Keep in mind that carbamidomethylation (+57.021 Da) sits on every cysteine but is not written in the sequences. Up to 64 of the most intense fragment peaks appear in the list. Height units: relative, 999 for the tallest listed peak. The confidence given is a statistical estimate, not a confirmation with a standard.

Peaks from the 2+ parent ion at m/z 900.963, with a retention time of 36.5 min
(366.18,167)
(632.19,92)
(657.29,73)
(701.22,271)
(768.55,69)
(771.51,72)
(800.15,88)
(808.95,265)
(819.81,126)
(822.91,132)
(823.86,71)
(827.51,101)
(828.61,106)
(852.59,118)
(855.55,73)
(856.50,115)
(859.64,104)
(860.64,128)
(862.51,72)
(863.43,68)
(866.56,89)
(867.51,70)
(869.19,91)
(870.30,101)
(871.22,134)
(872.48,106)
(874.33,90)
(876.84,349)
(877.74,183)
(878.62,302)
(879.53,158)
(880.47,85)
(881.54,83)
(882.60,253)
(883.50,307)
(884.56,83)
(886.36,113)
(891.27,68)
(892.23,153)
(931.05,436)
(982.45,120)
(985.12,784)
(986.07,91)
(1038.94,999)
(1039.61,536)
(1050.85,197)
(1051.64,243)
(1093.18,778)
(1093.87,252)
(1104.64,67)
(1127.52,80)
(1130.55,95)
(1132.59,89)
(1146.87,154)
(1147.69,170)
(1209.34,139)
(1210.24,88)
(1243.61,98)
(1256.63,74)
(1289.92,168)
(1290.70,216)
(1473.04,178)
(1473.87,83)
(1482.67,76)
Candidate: SLSQQIENIRSPEGSR
Certainty: 90%
Calculated mass: 1799.9126 Da
Explained intensity: 9%
Cleavages seen: 4 of 15
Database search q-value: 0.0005
Protein match: Collagen alpha-1(I) chain (Col1a1, P11087)
Residues: 1226-1241
Precursor neutral mass: 1799.911 Da
Residues the ladder does not order: S1-I6, E7-R10, P12-E13, G14-R16
Annotation:
(366.18,167) [?]
(632.19,92) [y6+]
(657.29,73) [b6+]
(701.22,271) [?]
(768.55,69) [b7-H2O+]
(771.51,72) [y7-NH3+]
(800.15,88) [?]
(808.95,265) [?]
(819.81,126) [?]
(822.91,132) [?]
(823.86,71) [?]
(827.51,101) [?]
(828.61,106) [?]
(852.59,118) [?]
(855.55,73) [?]
(856.50,115) [?]
(859.64,104) [?]
(860.64,128) [?]
(862.51,72) [?]
(863.43,68) [?]
(866.56,89) [?]
(867.51,70) [?]
(869.19,91) [?]
(870.30,101) [?]
(871.22,134) [?]
(872.48,106) [?]
(874.33,90) [?]
(876.84,349) [?]
(877.74,183) [?]
(878.62,302) [?]
(879.53,158) [?]
(880.47,85) [?]
(881.54,83) [?]
(882.60,253) [?]
(883.50,307) [b8-NH3+ or y8-H2O+]
(884.56,83) [?]
(886.36,113) [?]
(891.27,68) [?]
(892.23,153) [prec-H2O++]
(931.05,436) [?]
(982.45,120) [?]
(985.12,784) [?]
(986.07,91) [?]
(1038.94,999) [?]
(1039.61,536) [?]
(1050.85,197) [?]
(1051.64,243) [?]
(1093.18,778) [?]
(1093.87,252) [?]
(1104.64,67) [?]
(1127.52,80) [y10-NH3+]
(1130.55,95) [?]
(1132.59,89) [?]
(1146.87,154) [?]
(1147.69,170) [?]
(1209.34,139) [?]
(1210.24,88) [?]
(1243.61,98) [?]
(1256.63,74) [b11+]
(1289.92,168) [?]
(1290.70,216) [?]
(1473.04,178) [?]
(1473.87,83) [?]
(1482.67,76) [b13+]

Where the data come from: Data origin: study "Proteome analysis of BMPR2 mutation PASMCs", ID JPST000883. Sampled organism(s): Mus musculus. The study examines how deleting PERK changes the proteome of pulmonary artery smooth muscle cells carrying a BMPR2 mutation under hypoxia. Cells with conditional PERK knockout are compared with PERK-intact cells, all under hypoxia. Sample details: material: pulmonary artery smooth muscle cells; treatment: hypoxia. Protease for the digest: trypsin. The data come from Orbitrap Fusion ETD. Low-resolution MS/MS; allow 0.5 m/z on fragment masses.